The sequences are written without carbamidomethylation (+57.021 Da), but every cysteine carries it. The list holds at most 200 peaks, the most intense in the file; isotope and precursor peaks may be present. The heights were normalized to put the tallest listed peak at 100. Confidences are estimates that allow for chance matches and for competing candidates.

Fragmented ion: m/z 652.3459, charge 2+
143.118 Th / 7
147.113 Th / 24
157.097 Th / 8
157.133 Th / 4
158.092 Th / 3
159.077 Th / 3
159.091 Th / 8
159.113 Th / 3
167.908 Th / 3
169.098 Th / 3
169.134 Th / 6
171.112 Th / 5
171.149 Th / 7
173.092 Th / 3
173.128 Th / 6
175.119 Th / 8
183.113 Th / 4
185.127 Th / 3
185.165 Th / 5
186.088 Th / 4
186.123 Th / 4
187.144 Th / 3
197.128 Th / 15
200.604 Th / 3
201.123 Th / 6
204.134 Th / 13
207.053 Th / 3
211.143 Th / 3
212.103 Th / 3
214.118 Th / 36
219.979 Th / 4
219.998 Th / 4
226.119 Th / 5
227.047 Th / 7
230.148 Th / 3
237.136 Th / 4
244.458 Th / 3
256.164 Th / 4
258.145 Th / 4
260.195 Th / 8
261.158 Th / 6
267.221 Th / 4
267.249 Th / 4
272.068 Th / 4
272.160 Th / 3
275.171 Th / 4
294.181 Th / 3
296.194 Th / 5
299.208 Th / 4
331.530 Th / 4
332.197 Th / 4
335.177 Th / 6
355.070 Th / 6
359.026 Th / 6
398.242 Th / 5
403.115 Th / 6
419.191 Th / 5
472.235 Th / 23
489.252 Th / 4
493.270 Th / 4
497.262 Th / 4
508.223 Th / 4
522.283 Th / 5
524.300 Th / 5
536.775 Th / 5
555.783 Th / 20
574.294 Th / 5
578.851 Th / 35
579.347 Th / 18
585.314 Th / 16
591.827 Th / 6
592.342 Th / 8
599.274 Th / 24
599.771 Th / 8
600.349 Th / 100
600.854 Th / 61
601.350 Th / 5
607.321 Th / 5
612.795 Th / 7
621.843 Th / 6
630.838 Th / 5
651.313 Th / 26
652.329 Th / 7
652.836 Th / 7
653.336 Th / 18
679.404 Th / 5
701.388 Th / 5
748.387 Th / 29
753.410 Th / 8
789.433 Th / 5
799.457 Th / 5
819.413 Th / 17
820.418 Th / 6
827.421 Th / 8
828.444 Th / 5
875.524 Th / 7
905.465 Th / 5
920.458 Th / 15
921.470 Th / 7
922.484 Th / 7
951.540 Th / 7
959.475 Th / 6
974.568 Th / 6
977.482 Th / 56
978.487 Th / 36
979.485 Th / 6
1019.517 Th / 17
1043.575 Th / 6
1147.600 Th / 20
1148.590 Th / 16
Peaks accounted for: 147.113 = y1 +K; 335.177 = y3 +GM; 472.235 = y4 +H; 585.314 = y5 +I; 748.387 = y6 +Y; 819.413 = y7 +A; 920.458 = y8 +T; 977.482 = y9 +G; 489.252 = y9^2+; 1147.600 = y11 +GL; 574.294 = y11^2+; 157.097 = b1 +(+43.01)-L; 214.118 = b2 +G; 959.475 = y9-H2O; 536.775 = y10-H2O^2+; 186.123 = a2; 299.208 = a3; 272.160 = int. LGT; 820.418 = y7 isotope; 978.487 = y9 isotope; 979.485 = y9 2nd isotope
Ranked matches:
- (+43.01)-LGLGTAYIHGMK [95%]
Mods: carbamylation on the N-terminus
Elemental formula: C58H94N16O16S
Theoretical neutral mass: 1302.6754 Da
Precursor mass error: +1.4 ppm
From protein: Dolichol-phosphate mannosyltransferase subunit 1 (DPM1, O60762)
Position in protein: 96-107
Observed mass: 1302.677 Da

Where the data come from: Species of origin: Homo sapiens. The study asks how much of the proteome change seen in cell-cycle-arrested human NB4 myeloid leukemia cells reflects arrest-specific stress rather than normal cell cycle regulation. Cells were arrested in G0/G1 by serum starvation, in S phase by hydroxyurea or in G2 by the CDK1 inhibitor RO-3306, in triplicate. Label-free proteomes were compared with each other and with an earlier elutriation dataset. The sample: strain: NB4; material: cells; medium: RPMI-1640; method: label-free nanoLC-MS/MS, Q Exactive, Top10 HCD. Cleavage enzyme: trypsin. The fragmentation method was HCD.